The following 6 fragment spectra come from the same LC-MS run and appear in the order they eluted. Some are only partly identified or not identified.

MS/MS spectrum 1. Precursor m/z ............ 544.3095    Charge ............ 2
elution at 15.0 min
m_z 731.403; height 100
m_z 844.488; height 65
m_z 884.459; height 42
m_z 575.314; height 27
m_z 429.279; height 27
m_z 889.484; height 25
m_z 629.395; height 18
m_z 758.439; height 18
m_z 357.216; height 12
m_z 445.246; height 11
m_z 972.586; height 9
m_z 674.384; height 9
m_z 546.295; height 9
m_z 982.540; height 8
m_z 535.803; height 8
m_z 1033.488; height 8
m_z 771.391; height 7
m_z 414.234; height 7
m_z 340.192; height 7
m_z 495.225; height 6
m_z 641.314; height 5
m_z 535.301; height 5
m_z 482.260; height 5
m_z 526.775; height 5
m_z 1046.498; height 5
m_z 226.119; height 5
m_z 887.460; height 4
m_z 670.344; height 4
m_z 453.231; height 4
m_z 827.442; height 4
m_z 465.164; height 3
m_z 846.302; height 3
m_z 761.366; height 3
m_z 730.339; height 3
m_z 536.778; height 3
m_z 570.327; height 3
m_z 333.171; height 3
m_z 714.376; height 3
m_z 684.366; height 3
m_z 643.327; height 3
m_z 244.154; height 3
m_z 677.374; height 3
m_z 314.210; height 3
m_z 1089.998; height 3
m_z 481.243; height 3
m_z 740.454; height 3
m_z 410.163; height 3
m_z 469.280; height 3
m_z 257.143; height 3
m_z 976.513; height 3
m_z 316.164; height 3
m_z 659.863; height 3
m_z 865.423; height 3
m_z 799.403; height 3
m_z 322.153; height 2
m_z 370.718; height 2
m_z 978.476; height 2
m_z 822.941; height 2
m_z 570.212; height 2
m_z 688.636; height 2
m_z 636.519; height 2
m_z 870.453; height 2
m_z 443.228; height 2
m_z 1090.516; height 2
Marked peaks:
y5	575.314
y6 +V	674.384
y7 +G	731.403
y8 +I	844.488
y9 +K	972.586
b3 +DKI	357.216
b4 +G	414.234
y3-NH3	316.164
y7-NH3	714.376
b2-H2O	226.119
parent-H2O(2+)	535.301
Likeliest peptide: DKIGVELTGR
Match confidence: almost certain
Monoisotopic mass: 1086.6033 Da
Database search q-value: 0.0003
Protein: Apolipoprotein B-100 (APOB, P04114)

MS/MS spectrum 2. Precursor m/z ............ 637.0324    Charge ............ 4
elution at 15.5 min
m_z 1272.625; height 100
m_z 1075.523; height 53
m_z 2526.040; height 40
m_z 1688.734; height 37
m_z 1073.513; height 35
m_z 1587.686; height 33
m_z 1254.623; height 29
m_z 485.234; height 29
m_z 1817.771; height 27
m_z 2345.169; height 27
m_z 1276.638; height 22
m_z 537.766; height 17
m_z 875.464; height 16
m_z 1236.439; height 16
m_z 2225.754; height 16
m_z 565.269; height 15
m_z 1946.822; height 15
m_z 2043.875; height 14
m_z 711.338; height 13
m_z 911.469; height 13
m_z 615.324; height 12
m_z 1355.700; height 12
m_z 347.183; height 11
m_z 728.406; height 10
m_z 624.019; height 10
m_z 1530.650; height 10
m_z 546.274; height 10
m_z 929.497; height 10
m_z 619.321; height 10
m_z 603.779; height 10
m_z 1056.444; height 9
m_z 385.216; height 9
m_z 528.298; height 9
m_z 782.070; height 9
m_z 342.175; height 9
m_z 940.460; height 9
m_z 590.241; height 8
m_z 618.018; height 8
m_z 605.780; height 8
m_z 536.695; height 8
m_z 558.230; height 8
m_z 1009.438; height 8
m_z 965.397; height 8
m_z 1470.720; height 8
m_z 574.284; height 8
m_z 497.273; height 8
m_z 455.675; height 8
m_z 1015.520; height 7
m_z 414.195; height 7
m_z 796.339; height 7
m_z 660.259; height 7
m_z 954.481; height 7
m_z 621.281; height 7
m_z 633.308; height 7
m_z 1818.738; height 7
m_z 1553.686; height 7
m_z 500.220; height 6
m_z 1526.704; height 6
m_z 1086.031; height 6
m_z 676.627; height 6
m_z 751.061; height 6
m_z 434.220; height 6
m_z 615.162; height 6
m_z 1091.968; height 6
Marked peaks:
y3 +MQR	434.220
y4 +M	565.269
y12	1530.650
y13 +G	1587.686
y14 +T	1688.734
y15 +E	1817.771
y16 +E	1946.822
y17 +P	2043.875
b18(2+)	1056.444
y16-NH3(2+)	965.397
b3-H2O	347.183
b4-NH3	485.234
Likeliest peptide: QHVHPEETGGSDRYC[Carbamidomethyl]NLMMQR
Match confidence: highly likely
Monoisotopic mass: 2544.1056 Da
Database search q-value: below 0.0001
Protein: Ribonuclease 4 (RNASE4, P34096)

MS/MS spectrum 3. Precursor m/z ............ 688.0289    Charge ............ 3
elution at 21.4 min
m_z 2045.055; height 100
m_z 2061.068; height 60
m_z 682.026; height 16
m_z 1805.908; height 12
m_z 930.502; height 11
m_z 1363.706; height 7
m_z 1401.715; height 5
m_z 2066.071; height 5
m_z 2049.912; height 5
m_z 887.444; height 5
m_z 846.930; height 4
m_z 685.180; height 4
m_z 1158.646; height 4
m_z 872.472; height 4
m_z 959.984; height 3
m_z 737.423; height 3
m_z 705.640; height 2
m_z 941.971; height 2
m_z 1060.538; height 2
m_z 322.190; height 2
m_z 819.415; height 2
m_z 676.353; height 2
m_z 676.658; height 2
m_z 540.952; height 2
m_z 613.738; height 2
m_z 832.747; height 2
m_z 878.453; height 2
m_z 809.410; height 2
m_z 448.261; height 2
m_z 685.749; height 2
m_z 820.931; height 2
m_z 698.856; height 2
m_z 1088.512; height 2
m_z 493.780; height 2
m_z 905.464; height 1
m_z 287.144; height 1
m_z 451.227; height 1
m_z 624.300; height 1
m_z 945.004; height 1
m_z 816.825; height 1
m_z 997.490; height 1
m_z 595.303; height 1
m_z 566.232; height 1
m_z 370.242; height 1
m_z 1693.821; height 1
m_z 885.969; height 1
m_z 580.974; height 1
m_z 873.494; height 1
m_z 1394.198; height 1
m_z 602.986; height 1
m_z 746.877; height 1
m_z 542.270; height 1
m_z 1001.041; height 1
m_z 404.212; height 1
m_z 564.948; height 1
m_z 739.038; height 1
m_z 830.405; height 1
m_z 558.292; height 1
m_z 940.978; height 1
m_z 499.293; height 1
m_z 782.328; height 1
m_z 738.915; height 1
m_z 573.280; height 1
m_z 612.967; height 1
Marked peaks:
y7	873.494
y8 +G	930.502
y13	1401.715
y16(2+) +GPH	846.930
y16(3+)	564.948
y17 +L	1805.908
b3 +QKL	370.242
b12(2+)	595.303
y15-H2O(2+)	809.410
b6-H2O(2+)	322.190
b9-NH3	887.444
parent-H2O(3+)	682.026
Likeliest peptide: QKLGPHAGDVEGHLSFLEK
Match confidence: highly likely
Monoisotopic mass: 2061.0643 Da
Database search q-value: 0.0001
Protein: Apolipoprotein A-IV (APOA4, P06727)

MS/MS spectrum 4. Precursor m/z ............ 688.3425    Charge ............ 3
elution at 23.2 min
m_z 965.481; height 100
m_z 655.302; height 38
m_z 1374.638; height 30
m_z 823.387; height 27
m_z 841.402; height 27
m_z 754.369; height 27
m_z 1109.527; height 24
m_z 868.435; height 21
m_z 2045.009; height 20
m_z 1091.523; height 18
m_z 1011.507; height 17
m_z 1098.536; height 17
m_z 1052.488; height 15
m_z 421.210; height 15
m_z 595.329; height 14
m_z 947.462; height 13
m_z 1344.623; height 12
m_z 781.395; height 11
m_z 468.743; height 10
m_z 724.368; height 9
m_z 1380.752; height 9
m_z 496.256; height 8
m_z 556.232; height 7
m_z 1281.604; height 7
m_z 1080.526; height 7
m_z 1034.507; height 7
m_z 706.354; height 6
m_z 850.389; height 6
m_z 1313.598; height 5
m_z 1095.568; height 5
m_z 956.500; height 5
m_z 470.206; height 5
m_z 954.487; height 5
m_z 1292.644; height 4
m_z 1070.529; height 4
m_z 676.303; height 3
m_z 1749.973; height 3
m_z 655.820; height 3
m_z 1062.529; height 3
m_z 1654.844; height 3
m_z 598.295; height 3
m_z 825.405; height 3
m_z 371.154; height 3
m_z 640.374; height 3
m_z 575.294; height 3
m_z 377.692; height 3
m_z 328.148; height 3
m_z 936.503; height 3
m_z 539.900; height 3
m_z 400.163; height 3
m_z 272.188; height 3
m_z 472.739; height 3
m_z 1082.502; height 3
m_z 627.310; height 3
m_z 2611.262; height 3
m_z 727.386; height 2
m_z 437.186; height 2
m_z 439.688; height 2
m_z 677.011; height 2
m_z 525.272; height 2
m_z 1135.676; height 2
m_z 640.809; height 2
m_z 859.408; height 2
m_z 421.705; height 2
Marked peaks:
y6	841.402
y6(2+)	421.210
y7 +I	954.487
b6	724.368
y6-H2O	823.387
y7-H2O(2+)	468.743
b6-H2O	706.354
b9-H2O	1091.523
b13-H2O	1654.844
Likeliest peptide: NLGLYYDNRIRMYSER
Match confidence: about even

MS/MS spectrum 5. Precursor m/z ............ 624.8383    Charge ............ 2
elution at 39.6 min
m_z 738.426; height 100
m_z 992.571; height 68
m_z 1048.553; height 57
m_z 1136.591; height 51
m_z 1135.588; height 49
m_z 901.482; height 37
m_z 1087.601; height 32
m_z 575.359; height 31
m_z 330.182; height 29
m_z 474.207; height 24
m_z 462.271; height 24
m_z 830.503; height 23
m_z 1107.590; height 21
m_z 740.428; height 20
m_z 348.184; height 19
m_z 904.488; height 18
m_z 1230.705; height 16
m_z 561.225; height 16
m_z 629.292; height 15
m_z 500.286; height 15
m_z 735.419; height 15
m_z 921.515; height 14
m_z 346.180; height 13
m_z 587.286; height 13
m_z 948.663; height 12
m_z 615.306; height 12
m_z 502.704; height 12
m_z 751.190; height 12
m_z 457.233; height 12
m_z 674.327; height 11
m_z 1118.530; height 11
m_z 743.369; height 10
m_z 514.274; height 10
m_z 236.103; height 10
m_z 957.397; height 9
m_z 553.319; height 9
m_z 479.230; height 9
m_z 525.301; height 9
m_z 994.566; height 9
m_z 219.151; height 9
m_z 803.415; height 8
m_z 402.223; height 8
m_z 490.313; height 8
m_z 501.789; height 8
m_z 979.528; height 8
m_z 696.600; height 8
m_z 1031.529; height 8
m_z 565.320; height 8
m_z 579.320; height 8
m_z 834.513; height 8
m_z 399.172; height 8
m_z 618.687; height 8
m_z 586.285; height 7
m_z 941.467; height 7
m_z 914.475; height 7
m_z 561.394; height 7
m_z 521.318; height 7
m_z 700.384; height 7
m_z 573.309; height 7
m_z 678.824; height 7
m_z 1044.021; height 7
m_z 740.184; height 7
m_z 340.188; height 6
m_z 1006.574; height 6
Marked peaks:
y4	462.271
y5 +L	575.359
y6 +Y	738.426
y7 +Y	901.482
y8 +F	1048.553
y9 +S	1135.588
b5	674.327
b8 +LIM	1031.529
b3-H2O	330.182
internal FYYL	587.286
y9+i	1136.591
Likeliest peptide: LSFYYLIMAK
Match confidence: almost certain
Monoisotopic mass: 1247.6624 Da
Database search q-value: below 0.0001
Protein: Alpha-2-macroglobulin (A2M, P01023)

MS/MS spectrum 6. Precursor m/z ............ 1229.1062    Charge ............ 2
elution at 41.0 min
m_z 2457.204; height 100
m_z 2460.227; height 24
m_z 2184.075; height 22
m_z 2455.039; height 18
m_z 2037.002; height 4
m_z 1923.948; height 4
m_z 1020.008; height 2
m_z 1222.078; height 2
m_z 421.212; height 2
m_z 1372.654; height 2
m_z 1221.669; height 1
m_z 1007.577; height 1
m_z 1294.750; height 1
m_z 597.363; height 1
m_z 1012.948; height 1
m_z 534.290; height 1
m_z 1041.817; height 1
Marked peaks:
y4	421.212
y5 +I	534.290
b13	1372.654
b18	1923.948
b19 +I	2037.002
b20 +F	2184.075
parent	2457.204
Likeliest peptide: KGHIYQGSEADSVFSGFLIFPSA
Match confidence: about even

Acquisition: Sampled organism(s): Homo sapiens. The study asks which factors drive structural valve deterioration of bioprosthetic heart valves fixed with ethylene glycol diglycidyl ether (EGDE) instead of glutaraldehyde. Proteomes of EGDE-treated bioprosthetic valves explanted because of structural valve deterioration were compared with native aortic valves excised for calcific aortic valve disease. Proteins were digested with trypsin. Analysis was carried out on maXis.